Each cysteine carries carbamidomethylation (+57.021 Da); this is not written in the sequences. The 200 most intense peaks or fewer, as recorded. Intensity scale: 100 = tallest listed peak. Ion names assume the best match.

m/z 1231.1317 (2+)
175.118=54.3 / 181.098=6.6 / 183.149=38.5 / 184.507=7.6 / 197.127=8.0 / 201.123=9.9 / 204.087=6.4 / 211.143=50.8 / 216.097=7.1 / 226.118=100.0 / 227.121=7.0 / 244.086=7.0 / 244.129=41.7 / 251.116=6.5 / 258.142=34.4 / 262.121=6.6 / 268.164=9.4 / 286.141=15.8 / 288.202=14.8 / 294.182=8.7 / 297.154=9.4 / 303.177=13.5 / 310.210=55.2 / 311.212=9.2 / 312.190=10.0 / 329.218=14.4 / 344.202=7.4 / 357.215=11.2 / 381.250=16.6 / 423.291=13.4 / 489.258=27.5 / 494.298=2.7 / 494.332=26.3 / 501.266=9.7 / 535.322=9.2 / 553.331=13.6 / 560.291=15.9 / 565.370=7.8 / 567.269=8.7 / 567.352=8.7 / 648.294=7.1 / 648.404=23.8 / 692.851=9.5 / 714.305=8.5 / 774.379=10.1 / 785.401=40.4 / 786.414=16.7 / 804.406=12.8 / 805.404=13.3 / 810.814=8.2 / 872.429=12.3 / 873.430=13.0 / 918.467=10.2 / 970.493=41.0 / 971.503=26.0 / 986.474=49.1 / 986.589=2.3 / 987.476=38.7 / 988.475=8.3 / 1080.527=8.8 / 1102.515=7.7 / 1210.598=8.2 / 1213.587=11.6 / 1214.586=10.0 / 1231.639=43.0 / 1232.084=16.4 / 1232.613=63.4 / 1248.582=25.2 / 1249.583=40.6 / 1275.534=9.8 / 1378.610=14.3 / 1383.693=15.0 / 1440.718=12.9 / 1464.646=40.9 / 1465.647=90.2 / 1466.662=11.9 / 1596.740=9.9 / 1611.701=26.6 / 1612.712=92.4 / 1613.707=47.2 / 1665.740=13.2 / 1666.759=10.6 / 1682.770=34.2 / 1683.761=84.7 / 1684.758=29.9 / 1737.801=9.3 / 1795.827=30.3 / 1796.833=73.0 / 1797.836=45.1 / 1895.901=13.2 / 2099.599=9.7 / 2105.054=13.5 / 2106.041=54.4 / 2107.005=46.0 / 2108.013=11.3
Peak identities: b3-H2O = 226.118 | PLV internal = 310.210 | y1 = 175.118 | y8 = 986.474 | b3 = 244.129 | y12 = 1464.646 | y6 = 785.401 | y8 13C = 987.476 | y14 = 1682.770 | y15 = 1795.827 | y3 = 489.258 | y13 = 1611.701 | PLVLA internal = 494.332 | y10 = 1248.582 | b7-H2O = 648.404 | y4 = 560.291 | a4 = 329.218 | y2 = 303.177 | y18 = 2105.054 | y14-NH3 = 1665.740 | y7 13C = 873.430 | y7 = 872.429 | b4 = 357.215 | PQA internal = 297.154 | PLV internal 13C = 311.212 | b6 = 567.352 | y8 13C2 = 988.475 | b3-H2O 13C = 227.121
Leading candidate: ATALPLVLAFSEFDNSPQAWQR (0.99)
Modified residues: none
Intensity explained: 35%
Bonds covered: 15 of 21
From protein: Pds-like3, phytoene desaturase-like protein (PHATRDRAFT_15806, B7GA36)
Neutral mass: 2460.249 Da

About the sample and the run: organism=Phaeodactylum tricornutum. Conditions of this sample: material: cells. Protease used: trypsin. Instrument: Q Exactive Plus.